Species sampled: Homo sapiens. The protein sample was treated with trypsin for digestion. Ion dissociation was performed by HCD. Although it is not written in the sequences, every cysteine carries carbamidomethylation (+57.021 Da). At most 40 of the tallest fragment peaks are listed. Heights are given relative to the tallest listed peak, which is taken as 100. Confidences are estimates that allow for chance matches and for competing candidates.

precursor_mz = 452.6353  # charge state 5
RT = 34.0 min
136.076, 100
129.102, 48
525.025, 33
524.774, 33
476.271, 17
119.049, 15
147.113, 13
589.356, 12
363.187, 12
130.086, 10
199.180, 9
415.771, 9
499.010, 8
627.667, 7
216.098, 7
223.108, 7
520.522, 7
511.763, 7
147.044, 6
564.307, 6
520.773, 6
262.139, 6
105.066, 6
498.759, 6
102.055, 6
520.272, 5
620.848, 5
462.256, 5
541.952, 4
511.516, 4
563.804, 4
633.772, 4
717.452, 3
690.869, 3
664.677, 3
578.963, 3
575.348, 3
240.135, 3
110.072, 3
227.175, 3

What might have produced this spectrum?
YSQKEDKYEEEIKILTDK, 99%

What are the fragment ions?
102.055 -> immonium E, 129.102 -> y1-18, 130.086 -> y1-17, 136.076 -> immonium Y, 147.113 -> y1, 199.180 -> internal IL-28, 216.098 -> internal SQ, 223.108 -> a2, 227.175 -> internal IL, 262.139 -> y2, 363.187 -> y3, 415.771 -> y7^2, 476.271 -> y4, 541.952 -> y13^3, 589.356 -> y5, 627.667 -> y15^3, 690.869 -> y11^2, 717.452 -> y6

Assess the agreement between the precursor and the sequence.
m/z calculated: 452.6336. Resulting error: +3.7 ppm.

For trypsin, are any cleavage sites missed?
It contains 3, located after K4, K7 and K13.